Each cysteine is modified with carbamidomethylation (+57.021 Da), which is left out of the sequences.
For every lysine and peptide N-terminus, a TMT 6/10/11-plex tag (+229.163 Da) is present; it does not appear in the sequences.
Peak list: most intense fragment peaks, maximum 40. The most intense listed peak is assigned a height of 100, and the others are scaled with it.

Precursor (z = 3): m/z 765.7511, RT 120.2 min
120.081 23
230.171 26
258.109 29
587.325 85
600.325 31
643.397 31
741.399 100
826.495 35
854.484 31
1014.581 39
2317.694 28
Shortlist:
- ELDPGLQEAVSTLIWAAPR | highly likely, 90%
PTMs: only the fixed ones; Calculated monoisotopic mass: 2294.2473 Da; Precursor mass error: -6.9 ppm; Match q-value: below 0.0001; From protein: IST1 homolog (ist1, Q7ZVT1); Measured neutral mass: 2294.231 Da
What each peak is: tag ion = 230.171; int. QE = 258.109; b3 = 587.325; y5 = 600.325; b5 = 741.399; y7 = 826.495; b6 = 854.484; y9 = 1014.581

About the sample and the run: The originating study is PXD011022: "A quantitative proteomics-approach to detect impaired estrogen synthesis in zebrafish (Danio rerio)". Species sampled: Danio rerio. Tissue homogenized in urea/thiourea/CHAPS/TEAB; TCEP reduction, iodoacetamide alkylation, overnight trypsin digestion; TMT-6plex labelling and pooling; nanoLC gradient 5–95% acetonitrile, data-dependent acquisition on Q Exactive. Recorded for this sample: material: testis; time: 21 days exposure. The protease here was trypsin. Instrument: Q Exactive.